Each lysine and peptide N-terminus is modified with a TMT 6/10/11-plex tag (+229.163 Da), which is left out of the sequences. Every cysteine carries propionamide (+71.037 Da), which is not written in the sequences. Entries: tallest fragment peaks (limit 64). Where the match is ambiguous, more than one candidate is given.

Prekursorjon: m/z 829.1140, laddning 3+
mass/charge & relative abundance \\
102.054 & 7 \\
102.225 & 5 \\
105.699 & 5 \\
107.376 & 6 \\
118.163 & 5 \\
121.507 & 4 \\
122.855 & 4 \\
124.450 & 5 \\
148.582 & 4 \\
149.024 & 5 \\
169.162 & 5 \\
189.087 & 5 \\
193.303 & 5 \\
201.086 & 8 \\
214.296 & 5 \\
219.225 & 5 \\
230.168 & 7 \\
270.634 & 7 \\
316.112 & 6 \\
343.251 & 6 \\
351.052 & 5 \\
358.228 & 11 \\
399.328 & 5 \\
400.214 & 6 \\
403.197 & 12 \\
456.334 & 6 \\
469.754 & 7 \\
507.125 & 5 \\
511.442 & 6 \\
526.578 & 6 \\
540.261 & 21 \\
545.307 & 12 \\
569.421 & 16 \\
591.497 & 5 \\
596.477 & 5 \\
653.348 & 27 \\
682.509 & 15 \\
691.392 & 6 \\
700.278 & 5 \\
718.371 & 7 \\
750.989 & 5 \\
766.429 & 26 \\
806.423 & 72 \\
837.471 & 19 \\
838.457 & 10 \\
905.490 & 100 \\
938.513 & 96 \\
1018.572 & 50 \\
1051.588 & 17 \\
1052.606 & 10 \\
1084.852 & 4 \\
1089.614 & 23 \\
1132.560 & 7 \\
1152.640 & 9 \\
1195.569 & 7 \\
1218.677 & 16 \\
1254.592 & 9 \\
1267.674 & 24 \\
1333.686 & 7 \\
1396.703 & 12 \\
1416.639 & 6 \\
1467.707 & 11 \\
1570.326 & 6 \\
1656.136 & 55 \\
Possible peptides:
- QIGYDVLAEDTITALLHNNR (secure)
Modifications: only the fixed ones | Formula: C106[13C]4H178N29[15N]O35 | Mass error: +1.1 ppm | Explained intensity: 66% | From protein: Inositol 1,4,5-trisphosphate-gated calcium channel ITPR1 (Itpr1, P11881) | Location: 584-603 | Protein's organism: Mus musculus | Neutral mass: 2484.320 Da
Ion assignments: 905.490 (b6), 938.513 (y8), 806.423 (b5), 1018.572 (b7), 653.348 (y5), 766.429 (y6), 1267.674 (y11), 1089.614 (b8), 540.261 (y4), 837.471 (y7), 1051.588 (y9), 1218.677 (b9), 1396.703 (y12), 403.197 (y3), 358.228 (b1), 1152.640 (y10), 201.086 (int AE), 469.754 (y8++), 230.168 (whole tag), 102.054 (E immonium), 1333.686 (b10), 270.634 (y4++), 691.392 (b4), 316.112 (int AED)

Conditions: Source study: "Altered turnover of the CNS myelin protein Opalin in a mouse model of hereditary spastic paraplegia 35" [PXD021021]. Taxon: Mus musculus. Sample conditions: material: brain myelin; mixed conditions: wild type and FA2H knockout at 6, 13 and 17 months. Protease: trypsin. Note that the instrument was LTQ Orbitrap Velos. These are deconvoluted peaks, so an ion of higher charge, the precursor included, can appear at its 1+ m/z.